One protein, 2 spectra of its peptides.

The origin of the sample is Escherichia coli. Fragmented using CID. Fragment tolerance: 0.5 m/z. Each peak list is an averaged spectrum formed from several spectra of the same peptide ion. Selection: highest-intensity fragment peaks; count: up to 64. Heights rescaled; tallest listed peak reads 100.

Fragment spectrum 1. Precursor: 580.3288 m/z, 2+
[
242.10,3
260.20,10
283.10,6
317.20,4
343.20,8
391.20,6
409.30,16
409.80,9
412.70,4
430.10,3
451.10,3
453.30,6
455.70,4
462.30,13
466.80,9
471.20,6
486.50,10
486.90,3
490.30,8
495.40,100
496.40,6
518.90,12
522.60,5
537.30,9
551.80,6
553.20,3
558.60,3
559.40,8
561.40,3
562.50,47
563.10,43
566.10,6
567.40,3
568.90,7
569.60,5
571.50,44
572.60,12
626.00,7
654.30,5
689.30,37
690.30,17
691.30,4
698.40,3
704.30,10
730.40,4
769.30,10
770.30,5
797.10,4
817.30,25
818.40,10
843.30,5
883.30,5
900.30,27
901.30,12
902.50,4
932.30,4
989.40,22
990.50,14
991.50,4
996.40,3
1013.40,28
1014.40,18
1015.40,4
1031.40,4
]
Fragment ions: 260.20 = y2; 391.20 = y3; 462.30 = y4; 689.30 = y6; 817.30 = y7; 409.30 = y7++; 466.80 = y8++; 989.40 = y9; 495.40 = y9++; 551.80 = y10++; 343.20 = b4; 471.20 = b5; 698.40 = b7; 769.30 = b8; 900.30 = b9; 1013.40 = b10; 242.10 = y2-H2O; 883.30 = b9-NH3; 996.40 = b10-NH3; 571.50 = precursor-H2O++; 690.30 = y6 13C; 770.30 = b8 13C; 818.40 = y7 13C; 901.30 = b9 13C; 990.50 = y9 13C; 1014.40 = b10 13C
Interpretation: GIGDKINAMLK
P(correct): 0.99
Other candidates: none in contention

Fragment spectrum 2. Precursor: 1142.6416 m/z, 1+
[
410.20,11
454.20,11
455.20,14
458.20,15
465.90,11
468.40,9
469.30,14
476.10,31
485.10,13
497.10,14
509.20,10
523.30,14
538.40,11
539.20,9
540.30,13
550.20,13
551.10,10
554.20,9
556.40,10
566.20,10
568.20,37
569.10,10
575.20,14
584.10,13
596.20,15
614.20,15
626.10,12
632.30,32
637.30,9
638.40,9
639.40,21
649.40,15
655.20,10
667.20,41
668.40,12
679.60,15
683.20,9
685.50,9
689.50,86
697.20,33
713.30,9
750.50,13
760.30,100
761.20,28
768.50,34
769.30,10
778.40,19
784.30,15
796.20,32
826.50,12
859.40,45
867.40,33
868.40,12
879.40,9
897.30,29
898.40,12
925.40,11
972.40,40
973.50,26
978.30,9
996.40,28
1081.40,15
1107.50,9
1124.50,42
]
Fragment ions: 476.10 = y4; 575.20 = y5; 632.30 = y6; 760.30 = y8; 859.40 = y9; 972.40 = y10; 454.20 = b5; 568.20 = b7; 667.20 = b8; 796.20 = b9; 867.40 = b10; 996.40 = b11; 614.20 = y6-H2O; 550.20 = b7-H2O; 778.40 = b9-H2O; 1124.50 = precursor-H2O; 569.10 = b7 13C; 761.20 = y8 13C; 868.40 = b10 13C; 973.50 = y10 13C
Interpretation: AVLVAGGVEAEK
P(correct): 0.99
Other candidates: none in contention

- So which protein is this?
  DNA-directed RNA polymerase subunit beta (rpoB, P0A8V2).

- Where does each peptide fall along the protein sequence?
  AVLVAGGVEAEK (977-988), GIGDKINAMLK (1123-1133).

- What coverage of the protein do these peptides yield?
  Of 1342 residues, they cover 23 (2%).